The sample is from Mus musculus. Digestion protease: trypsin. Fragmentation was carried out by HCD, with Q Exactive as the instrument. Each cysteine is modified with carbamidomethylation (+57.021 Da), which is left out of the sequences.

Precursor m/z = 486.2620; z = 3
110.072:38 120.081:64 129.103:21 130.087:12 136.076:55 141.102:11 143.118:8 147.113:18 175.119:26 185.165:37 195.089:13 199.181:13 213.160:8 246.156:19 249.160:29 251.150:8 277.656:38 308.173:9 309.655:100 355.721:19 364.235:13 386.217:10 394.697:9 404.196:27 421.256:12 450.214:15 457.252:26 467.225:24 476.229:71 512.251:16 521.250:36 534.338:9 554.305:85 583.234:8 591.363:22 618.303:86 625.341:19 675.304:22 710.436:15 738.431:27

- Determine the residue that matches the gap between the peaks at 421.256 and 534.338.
  Between the peaks lies a gap of 113.082, matching leucine or isoleucine (L/I), for which the residue mass is 113.084.

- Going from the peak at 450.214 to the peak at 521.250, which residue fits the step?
  The residue mass of alanine (A) is 71.037, which matches the gap of 71.036.

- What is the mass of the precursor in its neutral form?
  Subtract 1.00728 from the m/z and multiply the result by 3: 1455.764 Da.

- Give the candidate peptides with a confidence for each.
  ILHGLGFTPAM[Oxidation]QR
Match confidence: almost certain, 99%

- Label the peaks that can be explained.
  110.07  immonium H
120.08  immonium F
175.12  y1
195.09  internal HG
199.18  a2
251.15  internal LH
277.66  y5-CH4SO++
308.17  internal LHG
309.66  y5++
364.24  b3
386.22  y3-CH4SO
421.26  b4
450.21  y3
457.25  y4-CH4SO
521.25  y4
534.34  b5
554.31  y5-CH4SO
591.36  b6
618.30  y5
710.44  a7
738.43  b7